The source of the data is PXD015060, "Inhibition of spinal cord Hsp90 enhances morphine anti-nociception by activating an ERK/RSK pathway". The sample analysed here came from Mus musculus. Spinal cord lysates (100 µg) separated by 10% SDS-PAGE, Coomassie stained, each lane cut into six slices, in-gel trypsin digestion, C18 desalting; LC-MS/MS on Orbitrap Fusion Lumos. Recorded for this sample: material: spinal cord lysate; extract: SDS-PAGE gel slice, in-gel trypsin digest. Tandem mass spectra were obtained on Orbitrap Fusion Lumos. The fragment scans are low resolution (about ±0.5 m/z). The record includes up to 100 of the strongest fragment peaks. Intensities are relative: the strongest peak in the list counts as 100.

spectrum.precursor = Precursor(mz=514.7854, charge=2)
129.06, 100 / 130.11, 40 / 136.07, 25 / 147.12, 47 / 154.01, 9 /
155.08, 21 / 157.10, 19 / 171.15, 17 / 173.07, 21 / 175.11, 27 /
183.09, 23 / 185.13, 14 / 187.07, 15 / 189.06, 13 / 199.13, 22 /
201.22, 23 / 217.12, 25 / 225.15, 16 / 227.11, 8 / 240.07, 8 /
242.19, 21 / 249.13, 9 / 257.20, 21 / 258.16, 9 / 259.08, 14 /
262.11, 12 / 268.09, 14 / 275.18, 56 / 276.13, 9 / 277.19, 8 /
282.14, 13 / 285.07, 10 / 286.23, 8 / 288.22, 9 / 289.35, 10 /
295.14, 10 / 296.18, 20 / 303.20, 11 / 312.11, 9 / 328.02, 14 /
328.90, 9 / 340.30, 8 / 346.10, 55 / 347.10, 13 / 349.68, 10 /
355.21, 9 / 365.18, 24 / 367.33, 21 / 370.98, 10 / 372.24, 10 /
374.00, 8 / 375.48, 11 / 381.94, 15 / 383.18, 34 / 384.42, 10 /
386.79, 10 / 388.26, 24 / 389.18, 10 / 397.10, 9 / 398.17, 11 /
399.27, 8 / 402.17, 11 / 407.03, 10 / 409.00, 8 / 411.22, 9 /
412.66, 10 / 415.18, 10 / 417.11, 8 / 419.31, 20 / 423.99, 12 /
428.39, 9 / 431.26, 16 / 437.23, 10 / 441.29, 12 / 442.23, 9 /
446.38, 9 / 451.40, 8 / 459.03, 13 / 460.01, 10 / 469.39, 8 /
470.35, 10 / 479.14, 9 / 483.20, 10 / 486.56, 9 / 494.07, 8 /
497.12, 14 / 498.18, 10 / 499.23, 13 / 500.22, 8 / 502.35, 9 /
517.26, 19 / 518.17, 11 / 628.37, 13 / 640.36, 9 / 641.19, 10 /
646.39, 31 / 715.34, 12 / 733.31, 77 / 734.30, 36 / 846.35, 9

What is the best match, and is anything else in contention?
(-nh3)-QALSEEIKK - 0.99

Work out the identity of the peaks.
y1 +K 147.12, y2 +K 275.18, y3 +I 388.26, y4 +E 517.26, y5 +E 646.39, y6 +S 733.31, b2 +(-nh3)-QA 183.09, b3 +L 296.18, b4 +S 383.18, b6 +EE 641.19, y1-H2O 129.06, y2-H2O 257.20, b4-H2O 365.18, a2 155.08, a3 268.09, y6 M+1 734.30

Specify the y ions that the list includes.
y1, y2, y3, y4, y5 and y6.

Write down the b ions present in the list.
b2, b3, b4 and b6.

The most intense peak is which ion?
m/z 129.06 is due to y1-H2O, that is, the last residue (K), charge 1+ after loss of water.